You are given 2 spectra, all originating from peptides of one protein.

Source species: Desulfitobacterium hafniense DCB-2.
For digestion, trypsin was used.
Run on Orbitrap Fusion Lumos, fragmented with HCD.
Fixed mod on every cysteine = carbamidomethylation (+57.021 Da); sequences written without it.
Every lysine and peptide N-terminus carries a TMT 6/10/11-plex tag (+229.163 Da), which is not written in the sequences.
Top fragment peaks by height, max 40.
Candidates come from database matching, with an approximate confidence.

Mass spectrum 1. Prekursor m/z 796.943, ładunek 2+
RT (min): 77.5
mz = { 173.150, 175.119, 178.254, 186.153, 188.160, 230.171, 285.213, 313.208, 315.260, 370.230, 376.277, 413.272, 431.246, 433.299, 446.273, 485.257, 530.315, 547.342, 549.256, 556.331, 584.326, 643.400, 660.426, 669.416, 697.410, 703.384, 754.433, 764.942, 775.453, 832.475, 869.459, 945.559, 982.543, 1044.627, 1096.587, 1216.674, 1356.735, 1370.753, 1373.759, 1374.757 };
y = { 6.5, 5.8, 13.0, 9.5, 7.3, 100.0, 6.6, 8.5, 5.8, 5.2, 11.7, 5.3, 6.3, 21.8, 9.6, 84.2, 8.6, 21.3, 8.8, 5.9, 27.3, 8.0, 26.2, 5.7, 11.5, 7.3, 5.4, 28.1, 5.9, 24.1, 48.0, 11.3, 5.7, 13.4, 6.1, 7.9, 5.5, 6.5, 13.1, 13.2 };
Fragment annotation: {"230.171": "intact tag", "370.230": "b2-CH4SO+", "376.277": "y1+", "433.299": "y2+", "485.257": "b3-CH4SO+", "530.315": "y3-NH3+", "547.342": "y3+", "549.256": "b3+", "584.326": "b4-CH4SO+", "643.400": "y4-NH3+", "660.426": "y4+", "697.410": "b5-CH4SO+", "754.433": "b6-CH4SO+", "764.942": "p-CH4SO++", "775.453": "y5+", "832.475": "y6+", "869.459": "b7-CH4SO+", "945.559": "y7+", "982.543": "b8-CH4SO+", "1044.627": "y8+", "1096.587": "b9-CH4SO+", "1216.674": "y10+"}
Likeliest peptide: M(ox)GDVIGDINGK
P(correct): 0.99
Could also be: none in contention

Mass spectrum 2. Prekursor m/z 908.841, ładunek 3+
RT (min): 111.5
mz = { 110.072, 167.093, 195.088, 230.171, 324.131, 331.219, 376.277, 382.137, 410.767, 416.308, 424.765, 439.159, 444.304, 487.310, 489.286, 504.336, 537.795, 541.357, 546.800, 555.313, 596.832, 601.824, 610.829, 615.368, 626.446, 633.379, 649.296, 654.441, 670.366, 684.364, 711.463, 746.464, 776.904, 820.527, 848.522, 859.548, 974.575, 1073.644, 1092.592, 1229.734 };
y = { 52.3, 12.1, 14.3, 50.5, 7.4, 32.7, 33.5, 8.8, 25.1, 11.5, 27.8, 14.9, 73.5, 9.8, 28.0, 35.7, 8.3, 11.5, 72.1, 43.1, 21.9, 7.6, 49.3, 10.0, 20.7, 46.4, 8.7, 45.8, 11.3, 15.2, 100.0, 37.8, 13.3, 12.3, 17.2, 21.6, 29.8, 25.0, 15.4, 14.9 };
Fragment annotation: {"110.072": "immonium H", "167.093": "internal-GH-CO", "195.088": "internal-GH", "230.171": "intact tag", "324.131": "internal-GHE", "331.219": "b1+", "376.277": "y1+", "382.137": "internal-HED", "416.308": "a2+", "424.765": "b6++", "439.159": "internal-GHED", "444.304": "b2+", "487.310": "y2-NH3+", "489.286": "b7++", "504.336": "y2+", "537.795": "b8-H2O++", "541.357": "b3+", "546.800": "b8++", "601.824": "b9-H2O++", "610.829": "b9++", "615.368": "y9++", "626.446": "a4+", "633.379": "y3+", "649.296": "internal-PIGHED", "654.441": "b4+", "684.364": "b10++", "711.463": "b5+", "746.464": "y4+", "776.904": "b12++", "820.527": "a6+", "848.522": "b6+", "859.548": "y5+", "974.575": "y6+", "1073.644": "y7+", "1092.592": "b8+", "1229.734": "y9+"}
Likeliest peptide: TLPIGHEDQFQGVVDIIEQK
P(correct): 0.99
Could also be: none in contention

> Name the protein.
Elongation factor G (Dhaf_2972, B8FYS2).

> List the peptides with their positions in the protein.
TLPIGHEDQFQGVVDIIEQK (163-182), MGDVIGDINGK (593-603).

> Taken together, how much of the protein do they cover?
In residues: 31 of 673, or 5%.